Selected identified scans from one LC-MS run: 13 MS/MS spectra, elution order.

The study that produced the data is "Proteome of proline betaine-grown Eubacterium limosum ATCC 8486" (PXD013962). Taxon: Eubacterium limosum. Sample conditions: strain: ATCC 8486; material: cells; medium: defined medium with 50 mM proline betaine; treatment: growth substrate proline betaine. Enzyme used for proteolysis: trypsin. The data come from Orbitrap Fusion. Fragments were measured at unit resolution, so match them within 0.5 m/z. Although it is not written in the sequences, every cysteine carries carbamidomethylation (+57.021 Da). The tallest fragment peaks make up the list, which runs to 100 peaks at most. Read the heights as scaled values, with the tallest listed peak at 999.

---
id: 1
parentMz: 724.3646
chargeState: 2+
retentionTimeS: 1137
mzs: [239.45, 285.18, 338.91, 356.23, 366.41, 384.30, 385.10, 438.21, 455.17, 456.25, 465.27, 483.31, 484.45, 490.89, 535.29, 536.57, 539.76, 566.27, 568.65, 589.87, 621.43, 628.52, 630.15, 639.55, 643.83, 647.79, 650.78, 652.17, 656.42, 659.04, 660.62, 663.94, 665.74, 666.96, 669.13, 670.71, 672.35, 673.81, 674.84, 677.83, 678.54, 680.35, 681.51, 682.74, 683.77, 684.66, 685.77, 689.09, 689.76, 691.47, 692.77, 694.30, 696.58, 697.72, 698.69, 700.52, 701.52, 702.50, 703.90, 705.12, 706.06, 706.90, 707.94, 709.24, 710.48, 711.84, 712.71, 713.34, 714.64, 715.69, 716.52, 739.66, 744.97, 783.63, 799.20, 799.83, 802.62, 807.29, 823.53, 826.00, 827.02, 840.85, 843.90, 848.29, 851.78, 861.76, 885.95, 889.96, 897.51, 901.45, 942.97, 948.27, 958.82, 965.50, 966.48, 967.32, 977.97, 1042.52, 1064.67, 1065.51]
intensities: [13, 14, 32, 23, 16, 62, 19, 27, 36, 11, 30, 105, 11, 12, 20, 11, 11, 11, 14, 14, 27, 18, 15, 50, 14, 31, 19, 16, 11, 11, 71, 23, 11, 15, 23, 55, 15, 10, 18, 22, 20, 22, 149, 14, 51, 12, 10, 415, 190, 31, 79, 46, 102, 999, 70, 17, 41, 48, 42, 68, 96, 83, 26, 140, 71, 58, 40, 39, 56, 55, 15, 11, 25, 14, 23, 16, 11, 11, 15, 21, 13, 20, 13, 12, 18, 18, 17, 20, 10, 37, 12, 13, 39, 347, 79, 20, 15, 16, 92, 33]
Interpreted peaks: 356.23 is a5; 384.30 is b5; 385.10 is b5 iso1; 465.27 is b6-H2O; 483.31 is b6; 484.45 is b6 iso1; 709.24 is b8-H2O; 901.45 is b10; 965.50 is y9; 966.48 is y9 iso1; 1064.67 is y10; 1065.51 is y10 iso1
Putative peptide: VGAGVVPM[Oxidation]SSGNTQK (90%)

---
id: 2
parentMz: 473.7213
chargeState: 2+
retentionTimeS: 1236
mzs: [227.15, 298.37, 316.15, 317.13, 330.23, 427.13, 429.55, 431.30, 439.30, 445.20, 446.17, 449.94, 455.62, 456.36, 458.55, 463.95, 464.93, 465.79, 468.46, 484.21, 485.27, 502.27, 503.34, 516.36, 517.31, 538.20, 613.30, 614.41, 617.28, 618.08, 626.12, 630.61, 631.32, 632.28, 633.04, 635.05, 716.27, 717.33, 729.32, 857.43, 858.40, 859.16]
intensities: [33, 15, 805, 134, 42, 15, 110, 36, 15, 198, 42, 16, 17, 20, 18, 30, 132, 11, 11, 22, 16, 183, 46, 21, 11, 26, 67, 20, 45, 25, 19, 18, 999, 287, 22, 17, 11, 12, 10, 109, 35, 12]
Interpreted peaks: 316.15 is y3; 330.23 is b3; 431.30 is b4; 445.20 is y4; 446.17 is y4 iso1; 464.93 is parent-H2O++; 484.21 is b5-H2O; 502.27 is b5; 503.34 is b5 iso1; 516.36 is y5; 613.30 is b6-H2O; 614.41 is b6-H2O iso1; 617.28 is y6; 631.32 is b6; 632.28 is b6 iso1; 857.43 is b8; 858.40 is b8 iso1
Putative peptide: TEVTAEPEA (99%)

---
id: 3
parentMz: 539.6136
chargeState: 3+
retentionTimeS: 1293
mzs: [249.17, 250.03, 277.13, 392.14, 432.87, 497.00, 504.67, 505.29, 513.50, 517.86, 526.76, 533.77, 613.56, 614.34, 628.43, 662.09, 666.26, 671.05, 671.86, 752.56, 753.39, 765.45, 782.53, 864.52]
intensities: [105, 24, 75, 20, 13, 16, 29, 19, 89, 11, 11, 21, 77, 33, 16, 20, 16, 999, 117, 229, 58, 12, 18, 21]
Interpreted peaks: 249.17 is a2; 277.13 is b2; 533.77 is parent-H2O+++; 613.56 is y11++; 671.05 is y12++; 752.56 is y13++; 864.52 is y8-NH3
Putative peptide: IYDSEQVHQSIVAK (90%)
From protein: 3-dehydroquinate synthase (B2M23_07515, A0AAC9W2Z3); Protein positions: 232-245

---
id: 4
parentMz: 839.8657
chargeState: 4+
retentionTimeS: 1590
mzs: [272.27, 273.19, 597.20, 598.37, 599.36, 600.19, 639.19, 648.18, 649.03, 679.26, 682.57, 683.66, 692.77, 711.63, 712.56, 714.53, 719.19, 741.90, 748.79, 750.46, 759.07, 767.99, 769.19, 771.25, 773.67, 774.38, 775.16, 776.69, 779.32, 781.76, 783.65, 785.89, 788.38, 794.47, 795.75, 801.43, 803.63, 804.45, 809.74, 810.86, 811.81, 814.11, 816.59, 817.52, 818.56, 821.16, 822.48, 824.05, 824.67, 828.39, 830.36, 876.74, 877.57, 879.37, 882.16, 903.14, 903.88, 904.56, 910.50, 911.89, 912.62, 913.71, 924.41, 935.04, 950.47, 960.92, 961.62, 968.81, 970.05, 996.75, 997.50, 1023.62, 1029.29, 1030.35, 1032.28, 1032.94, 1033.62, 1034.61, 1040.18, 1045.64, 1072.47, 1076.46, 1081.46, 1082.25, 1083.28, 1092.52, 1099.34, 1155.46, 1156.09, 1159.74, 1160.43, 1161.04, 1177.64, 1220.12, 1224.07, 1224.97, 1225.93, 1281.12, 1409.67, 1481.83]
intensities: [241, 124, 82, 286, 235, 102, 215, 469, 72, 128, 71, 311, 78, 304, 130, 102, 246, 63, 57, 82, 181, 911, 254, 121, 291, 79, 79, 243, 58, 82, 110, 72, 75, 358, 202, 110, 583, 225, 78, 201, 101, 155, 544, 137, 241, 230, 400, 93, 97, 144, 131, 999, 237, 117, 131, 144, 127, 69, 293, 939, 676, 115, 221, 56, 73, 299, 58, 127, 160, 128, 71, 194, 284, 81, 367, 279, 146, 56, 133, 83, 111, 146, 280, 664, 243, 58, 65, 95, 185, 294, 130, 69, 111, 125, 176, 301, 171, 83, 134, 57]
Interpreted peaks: 272.27 is y2; 598.37 is y10++; 648.18 is y11++; 711.63 is b13++; 767.99 is b14++; 794.47 is b15-H2O++; 803.63 is b15++; 816.59 is b23+++; 876.74 is y16++; 910.50 is y8; 911.89 is y17++; 960.92 is b18++; 968.81 is y18++; 996.75 is b19++; 1032.28 is b20++; 1032.94 is y19++; 1072.47 is b21-H2O++; 1081.46 is b21++; 1155.46 is y21++; 1159.74 is b22++; 1177.64 is y10-H2O; 1224.07 is b23++
Putative peptide: M[Oxidation]RGEGDAGEEDEEIAAEDAAVREPVDPDDPR (99%)
From protein: Peptidase M50 (B2M23_15025, A0AAC9QW47); Protein positions: 73-103

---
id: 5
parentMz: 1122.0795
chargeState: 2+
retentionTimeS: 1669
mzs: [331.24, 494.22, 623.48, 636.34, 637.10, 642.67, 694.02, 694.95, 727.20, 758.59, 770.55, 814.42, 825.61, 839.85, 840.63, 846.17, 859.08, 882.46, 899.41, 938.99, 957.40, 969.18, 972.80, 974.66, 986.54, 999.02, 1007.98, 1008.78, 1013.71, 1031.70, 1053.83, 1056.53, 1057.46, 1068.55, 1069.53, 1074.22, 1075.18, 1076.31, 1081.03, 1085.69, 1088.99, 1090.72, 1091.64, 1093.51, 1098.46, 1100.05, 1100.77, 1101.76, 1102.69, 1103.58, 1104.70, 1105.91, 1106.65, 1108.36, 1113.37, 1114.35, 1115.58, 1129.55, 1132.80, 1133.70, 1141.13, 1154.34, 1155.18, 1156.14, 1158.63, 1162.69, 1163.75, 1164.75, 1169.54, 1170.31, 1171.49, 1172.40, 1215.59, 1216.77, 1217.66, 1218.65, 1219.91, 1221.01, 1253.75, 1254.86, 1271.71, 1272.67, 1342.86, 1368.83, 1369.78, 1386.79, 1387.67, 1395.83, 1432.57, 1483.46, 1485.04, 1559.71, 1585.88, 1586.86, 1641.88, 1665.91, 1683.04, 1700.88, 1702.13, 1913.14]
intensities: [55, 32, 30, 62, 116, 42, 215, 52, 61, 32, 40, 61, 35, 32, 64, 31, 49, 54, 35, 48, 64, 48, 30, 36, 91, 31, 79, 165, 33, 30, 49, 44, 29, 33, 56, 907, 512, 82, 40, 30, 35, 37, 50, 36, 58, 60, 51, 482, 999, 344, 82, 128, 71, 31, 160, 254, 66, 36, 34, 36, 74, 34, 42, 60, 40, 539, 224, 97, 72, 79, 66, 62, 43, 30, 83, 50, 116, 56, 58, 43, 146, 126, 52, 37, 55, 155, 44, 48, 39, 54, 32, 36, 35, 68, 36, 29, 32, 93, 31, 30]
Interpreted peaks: 331.24 is y2; 623.48 is b6-H2O; 636.34 is y11++; 694.02 is y12++; 770.55 is y6; 882.46 is y7-NH3; 899.41 is y7; 986.54 is y8; 1056.53 is y9-NH3; 1057.46 is y9-NH3 iso1; 1113.37 is parent-H2O++; 1253.75 is y11-H2O; 1254.86 is y11-H2O iso1; 1271.71 is y11; 1272.67 is y11 iso1; 1369.78 is y12-NH3; 1386.79 is y12; 1387.67 is y12 iso1; 1585.88 is y14-NH3; 1700.88 is b16
Putative peptide: VETVLVTDDVVSSENIPDRR (99%)

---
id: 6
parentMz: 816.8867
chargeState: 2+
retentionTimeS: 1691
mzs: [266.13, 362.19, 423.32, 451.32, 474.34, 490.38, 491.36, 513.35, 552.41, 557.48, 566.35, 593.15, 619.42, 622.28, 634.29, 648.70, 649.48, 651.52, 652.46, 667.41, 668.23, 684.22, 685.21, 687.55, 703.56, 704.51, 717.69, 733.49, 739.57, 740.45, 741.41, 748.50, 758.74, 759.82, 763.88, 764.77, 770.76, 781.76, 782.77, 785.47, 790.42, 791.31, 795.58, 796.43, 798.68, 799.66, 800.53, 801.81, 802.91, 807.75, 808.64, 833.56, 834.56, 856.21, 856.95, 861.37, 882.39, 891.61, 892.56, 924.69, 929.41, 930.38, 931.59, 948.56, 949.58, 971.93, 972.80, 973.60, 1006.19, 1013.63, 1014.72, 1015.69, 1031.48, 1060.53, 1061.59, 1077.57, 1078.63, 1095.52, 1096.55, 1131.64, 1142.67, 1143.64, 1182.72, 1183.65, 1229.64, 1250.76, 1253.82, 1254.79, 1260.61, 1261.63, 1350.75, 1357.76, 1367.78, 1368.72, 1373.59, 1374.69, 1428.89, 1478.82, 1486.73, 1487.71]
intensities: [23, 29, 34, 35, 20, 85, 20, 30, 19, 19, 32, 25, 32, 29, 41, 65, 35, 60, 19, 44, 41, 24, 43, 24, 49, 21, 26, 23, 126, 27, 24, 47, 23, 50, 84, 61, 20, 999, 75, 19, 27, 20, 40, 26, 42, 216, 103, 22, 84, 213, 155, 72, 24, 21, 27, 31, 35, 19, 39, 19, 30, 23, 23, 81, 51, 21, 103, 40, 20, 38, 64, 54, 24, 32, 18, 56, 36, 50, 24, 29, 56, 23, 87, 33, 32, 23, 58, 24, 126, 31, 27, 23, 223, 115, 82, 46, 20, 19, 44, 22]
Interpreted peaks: 362.19 is b3-H2O; 423.32 is a4; 451.32 is b4; 667.41 is b6-H2O; 704.51 is y6; 739.57 is y13-H2O++; 748.50 is y13++; 807.75 is parent-H2O++; 833.56 is y7; 834.56 is y7 iso1; 929.41 is b8; 948.56 is y8; 949.58 is y8 iso1; 1060.53 is b9; 1061.59 is b9 iso1; 1077.57 is y9-H2O; 1131.64 is b10; 1182.72 is y10; 1183.65 is y10 iso1; 1260.61 is b11; 1261.63 is b11 iso1; 1350.75 is y12-NH3; 1367.78 is y12; 1368.72 is y12 iso1; 1373.59 is b12; 1374.69 is b12 iso1; 1478.82 is y13-NH3; 1486.73 is b13; 1487.71 is b13 iso1
Putative peptide: HQNASFDEMAEIIK (99%)

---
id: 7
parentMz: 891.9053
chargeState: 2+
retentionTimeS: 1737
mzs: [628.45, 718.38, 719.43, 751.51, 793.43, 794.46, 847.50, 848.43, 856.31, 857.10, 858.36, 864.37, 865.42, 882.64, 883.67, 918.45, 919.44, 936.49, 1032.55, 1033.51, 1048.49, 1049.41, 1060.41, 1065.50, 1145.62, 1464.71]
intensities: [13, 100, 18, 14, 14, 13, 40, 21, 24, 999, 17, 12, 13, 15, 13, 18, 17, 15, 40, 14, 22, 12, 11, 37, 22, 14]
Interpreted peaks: 718.38 is y6; 719.43 is y6 iso1; 865.42 is b7; 936.49 is b8; 1032.55 is y9; 1033.51 is y9 iso1; 1048.49 is b9-NH3; 1049.41 is b9-NH3 iso1; 1065.50 is b9
Putative peptide: VEDMYLNAEPMSVER (90%)
From protein: Macrolide ABC transporter ATP-binding protein (B2M23_16645, A0AAC9W482); Protein positions: 217-231

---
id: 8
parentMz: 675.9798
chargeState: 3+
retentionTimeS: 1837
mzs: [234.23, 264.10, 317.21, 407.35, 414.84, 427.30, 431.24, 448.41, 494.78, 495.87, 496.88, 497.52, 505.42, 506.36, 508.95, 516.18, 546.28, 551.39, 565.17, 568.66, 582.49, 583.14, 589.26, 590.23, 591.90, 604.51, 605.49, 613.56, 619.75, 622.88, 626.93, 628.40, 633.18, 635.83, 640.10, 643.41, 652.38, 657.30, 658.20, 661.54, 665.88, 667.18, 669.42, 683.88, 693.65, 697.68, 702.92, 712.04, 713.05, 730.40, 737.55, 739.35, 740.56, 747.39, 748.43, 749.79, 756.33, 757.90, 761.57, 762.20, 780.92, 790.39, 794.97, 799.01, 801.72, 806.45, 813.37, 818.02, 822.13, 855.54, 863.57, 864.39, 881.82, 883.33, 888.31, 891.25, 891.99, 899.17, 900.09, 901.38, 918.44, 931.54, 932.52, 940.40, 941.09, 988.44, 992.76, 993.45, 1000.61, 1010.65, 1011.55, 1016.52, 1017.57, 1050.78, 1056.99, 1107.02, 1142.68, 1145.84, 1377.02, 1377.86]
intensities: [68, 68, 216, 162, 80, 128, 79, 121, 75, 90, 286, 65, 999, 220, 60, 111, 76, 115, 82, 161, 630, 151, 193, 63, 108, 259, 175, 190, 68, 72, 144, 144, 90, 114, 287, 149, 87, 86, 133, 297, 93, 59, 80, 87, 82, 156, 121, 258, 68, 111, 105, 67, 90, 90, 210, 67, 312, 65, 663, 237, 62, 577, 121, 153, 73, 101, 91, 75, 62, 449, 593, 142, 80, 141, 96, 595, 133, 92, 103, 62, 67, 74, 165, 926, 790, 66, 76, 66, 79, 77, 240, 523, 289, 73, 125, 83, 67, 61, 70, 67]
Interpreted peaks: 317.21 is y3; 407.35 is b3; 427.30 is b7++; 431.24 is y4-NH3; 448.41 is y4; 505.42 is y5; 506.36 is y5 iso1; 508.95 is b8++; 582.49 is b9++; 604.51 is y6; 635.83 is y12++; 640.10 is b10++; 643.41 is y7-H2O; 661.54 is y7; 693.65 is y13++; 702.92 is b12-H2O++; 712.04 is b12++; 730.40 is y8-H2O; 739.35 is b6-NH3; 748.43 is y8; 756.33 is b6; 761.57 is b13++; 780.92 is b14-H2O++; 855.54 is b15++; 863.57 is y9; 864.39 is y9 iso1; 891.25 is b16++; 931.54 is b17-H2O++; 940.40 is b17++; 1010.65 is y10; 1016.52 is b8; 1017.57 is b8 iso1
Putative peptide: KYDFSDPYFDSGVGMAVK (99%)
From protein: Glutamine ABC transporter substrate-binding protein (B2M23_07330, A0AAC9QTI4); Protein positions: 112-129

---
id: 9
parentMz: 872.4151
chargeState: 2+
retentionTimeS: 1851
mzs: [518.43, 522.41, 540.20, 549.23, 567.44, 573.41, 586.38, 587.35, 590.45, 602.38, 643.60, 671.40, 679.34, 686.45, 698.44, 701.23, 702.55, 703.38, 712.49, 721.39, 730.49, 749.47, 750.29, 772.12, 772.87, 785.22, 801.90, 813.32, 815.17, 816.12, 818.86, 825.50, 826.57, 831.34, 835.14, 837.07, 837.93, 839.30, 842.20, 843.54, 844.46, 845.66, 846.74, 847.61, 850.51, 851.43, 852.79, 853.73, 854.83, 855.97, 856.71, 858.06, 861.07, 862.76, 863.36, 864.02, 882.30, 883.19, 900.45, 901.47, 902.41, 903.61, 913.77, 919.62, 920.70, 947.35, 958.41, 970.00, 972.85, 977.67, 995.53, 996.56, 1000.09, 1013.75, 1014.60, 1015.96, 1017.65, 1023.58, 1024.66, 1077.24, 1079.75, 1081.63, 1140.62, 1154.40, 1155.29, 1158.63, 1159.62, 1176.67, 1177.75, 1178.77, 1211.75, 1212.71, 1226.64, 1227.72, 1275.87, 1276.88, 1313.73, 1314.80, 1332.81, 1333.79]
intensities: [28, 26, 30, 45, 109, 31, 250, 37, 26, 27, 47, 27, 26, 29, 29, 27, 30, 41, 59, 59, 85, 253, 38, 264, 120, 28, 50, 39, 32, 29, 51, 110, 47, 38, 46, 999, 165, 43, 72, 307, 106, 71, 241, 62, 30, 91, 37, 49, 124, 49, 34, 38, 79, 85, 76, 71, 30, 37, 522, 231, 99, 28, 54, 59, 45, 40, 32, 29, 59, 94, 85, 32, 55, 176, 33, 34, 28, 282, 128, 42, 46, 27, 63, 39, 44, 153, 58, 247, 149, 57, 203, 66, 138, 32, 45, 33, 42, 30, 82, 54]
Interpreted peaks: 518.43 is b5; 586.38 is y6; 587.35 is y6 iso1; 749.47 is y7; 750.29 is y7 iso1; 825.50 is b7; 826.57 is b7 iso1; 919.62 is y9; 995.53 is b9; 996.56 is b9 iso1; 1140.62 is b10-H2O; 1158.63 is b10; 1159.62 is b10 iso1; 1226.64 is y11
Putative peptide: VTSMVFCGIYPADGAR (90%)
From protein: Elongation factor 4 (lepA, A0ABT5ULG5); Protein positions: 295-310

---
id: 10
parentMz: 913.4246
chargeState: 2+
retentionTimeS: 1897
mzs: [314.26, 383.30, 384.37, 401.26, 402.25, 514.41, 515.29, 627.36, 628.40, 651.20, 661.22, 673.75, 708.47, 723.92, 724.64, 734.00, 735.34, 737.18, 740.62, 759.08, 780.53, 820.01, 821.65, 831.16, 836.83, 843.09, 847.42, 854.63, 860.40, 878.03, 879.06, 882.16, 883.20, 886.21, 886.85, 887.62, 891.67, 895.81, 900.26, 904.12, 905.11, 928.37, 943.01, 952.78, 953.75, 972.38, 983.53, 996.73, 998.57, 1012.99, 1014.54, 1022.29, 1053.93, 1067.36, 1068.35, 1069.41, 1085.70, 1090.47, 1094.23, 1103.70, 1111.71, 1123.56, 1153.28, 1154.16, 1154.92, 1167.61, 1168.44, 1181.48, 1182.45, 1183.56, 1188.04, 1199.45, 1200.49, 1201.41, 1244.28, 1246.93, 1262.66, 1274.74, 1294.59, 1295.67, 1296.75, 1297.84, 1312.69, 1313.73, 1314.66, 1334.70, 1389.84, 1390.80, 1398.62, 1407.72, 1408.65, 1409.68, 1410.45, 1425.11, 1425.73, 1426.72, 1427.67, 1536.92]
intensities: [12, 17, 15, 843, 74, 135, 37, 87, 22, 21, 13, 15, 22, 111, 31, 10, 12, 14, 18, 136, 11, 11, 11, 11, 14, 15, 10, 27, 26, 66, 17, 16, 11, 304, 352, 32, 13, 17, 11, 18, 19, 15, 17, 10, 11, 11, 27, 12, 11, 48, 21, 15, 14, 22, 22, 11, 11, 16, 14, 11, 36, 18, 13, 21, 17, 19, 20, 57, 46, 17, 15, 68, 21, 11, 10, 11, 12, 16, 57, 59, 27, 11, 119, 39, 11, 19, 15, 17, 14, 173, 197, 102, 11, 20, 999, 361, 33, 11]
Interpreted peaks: 401.26 is y3; 402.25 is y3 iso1; 514.41 is y4; 515.29 is y4 iso1; 627.36 is y5; 628.40 is y5 iso1; 854.63 is y7; 983.53 is y8; 1068.35 is b8-H2O; 1111.71 is y9; 1181.48 is b9-H2O; 1199.45 is b9; 1200.49 is b9 iso1; 1294.59 is b10-H2O; 1295.67 is b10-NH3; 1296.75 is b10-NH3 iso1; 1312.69 is b10; 1313.73 is b10 iso1; 1407.72 is b11-H2O; 1408.65 is b11-NH3; 1409.68 is b11-NH3 iso1; 1425.73 is b11; 1426.72 is b11 iso1
Putative peptide: ECFDYQENILIPER (99%)

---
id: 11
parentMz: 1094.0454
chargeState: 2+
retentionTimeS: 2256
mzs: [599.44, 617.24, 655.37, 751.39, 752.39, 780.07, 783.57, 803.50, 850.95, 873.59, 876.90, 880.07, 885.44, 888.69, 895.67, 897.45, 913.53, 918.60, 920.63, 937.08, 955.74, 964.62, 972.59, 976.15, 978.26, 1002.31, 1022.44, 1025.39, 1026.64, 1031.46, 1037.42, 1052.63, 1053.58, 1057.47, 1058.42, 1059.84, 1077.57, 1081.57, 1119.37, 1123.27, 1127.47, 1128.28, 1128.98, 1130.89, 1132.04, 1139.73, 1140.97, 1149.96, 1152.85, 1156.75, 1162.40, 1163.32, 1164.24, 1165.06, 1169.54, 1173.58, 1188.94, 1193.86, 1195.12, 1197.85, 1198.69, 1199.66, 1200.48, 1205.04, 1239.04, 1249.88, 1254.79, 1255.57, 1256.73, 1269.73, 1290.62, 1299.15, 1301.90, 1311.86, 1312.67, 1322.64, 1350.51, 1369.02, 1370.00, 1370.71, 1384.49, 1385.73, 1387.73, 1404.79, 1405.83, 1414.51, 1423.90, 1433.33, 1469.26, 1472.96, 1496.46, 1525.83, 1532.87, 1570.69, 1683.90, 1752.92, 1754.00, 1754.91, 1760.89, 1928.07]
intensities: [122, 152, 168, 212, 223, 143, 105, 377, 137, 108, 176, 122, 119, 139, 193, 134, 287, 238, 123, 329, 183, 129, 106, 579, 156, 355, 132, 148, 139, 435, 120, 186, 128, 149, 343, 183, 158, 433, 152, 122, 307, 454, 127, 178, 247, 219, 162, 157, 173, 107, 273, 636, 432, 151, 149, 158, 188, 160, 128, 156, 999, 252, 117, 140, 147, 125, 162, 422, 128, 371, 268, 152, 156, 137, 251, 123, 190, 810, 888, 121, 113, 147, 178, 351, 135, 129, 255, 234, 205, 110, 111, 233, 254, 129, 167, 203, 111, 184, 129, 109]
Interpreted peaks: 599.44 is y5-H2O; 617.24 is y5; 655.37 is b6; 783.57 is b7; 803.50 is y7; 897.45 is b8; 918.60 is y8; 1002.31 is y17++; 1031.46 is y9; 1057.47 is b9; 1058.42 is y18++; 1156.75 is b10; 1269.73 is b11; 1290.62 is y11; 1387.73 is y12-NH3; 1404.79 is y12; 1405.83 is y12 iso1; 1532.87 is y13; 1570.69 is b14; 1683.90 is b15; 1760.89 is y15; 1928.07 is b17
Putative peptide: AILEDIQNCVLDGELDEIK (99%)

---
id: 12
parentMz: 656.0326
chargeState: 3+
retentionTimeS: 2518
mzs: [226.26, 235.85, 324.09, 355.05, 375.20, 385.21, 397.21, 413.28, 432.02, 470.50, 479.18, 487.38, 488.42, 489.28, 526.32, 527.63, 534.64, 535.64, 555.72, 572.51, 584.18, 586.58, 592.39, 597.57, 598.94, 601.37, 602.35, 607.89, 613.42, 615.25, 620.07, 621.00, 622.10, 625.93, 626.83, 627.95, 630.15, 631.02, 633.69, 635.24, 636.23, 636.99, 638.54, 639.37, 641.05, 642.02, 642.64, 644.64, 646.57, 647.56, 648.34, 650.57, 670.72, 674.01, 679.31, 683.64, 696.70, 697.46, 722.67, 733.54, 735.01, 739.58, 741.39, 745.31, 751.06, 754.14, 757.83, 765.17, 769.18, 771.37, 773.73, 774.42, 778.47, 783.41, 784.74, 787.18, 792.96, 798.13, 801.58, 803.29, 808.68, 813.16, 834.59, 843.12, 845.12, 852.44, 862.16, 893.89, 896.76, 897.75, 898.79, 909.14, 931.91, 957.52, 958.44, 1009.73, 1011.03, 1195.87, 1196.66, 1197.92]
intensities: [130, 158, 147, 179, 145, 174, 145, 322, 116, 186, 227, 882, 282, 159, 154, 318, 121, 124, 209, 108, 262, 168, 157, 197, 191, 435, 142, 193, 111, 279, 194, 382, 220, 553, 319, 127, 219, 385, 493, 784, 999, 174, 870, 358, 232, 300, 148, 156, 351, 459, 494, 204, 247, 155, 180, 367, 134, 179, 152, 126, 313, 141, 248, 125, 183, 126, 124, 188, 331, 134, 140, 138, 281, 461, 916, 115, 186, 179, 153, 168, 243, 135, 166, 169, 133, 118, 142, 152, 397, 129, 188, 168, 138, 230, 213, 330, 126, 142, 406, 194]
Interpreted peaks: 413.28 is b4; 487.38 is y4; 488.42 is y4 iso1; 592.39 is y11++; 601.37 is y5; 602.35 is y5 iso1; 613.42 is b6; 683.64 is b14++; 771.37 is y7; 783.41 is b8; 896.76 is b9; 897.75 is b9 iso1; 898.79 is y17++; 957.52 is y9; 1009.73 is b10; 1195.87 is b12
Putative peptide: LGLESIGLLLGELGNPQDK (98%)

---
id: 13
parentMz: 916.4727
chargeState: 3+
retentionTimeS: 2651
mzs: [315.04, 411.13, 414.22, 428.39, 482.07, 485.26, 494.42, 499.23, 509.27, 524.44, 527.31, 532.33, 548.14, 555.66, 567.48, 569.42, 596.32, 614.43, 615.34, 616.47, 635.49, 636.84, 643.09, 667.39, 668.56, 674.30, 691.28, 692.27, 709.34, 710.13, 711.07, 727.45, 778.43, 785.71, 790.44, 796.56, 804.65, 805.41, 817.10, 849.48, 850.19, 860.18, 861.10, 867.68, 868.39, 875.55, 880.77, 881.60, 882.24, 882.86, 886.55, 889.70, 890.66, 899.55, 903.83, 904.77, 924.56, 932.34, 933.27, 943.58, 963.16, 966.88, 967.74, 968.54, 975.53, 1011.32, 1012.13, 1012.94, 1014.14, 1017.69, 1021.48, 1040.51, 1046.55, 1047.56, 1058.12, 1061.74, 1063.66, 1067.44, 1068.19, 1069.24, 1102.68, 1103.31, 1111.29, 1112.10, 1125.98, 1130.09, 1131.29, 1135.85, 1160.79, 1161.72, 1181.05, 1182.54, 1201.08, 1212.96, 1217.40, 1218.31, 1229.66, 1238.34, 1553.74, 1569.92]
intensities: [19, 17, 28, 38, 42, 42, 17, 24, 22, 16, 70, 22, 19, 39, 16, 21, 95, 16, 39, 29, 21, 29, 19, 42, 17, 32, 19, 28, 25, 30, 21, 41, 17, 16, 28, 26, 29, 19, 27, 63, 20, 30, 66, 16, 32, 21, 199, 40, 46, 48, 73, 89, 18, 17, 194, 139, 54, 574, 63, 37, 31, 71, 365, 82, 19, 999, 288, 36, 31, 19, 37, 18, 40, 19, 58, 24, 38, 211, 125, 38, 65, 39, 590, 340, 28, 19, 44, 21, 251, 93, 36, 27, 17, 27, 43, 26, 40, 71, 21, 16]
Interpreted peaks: 428.39 is b4; 509.27 is b5-H2O; 527.31 is b5; 596.32 is b6-H2O; 692.27 is y5; 709.34 is b7-H2O; 727.45 is b7; 903.83 is y15++; 924.56 is b10-H2O; 932.34 is y16++; 967.74 is y17++; 1011.32 is y18++; 1046.55 is y8; 1047.56 is y8 iso1; 1067.44 is y19++; 1111.29 is y20++; 1160.79 is y21++
Putative peptide: IGEQVSLSAGGPVYEVDQLLHNFFK (99%)
From protein: Uncharacterized protein (B2M23_05240, A0AAC9QSM9); Protein positions: 29-53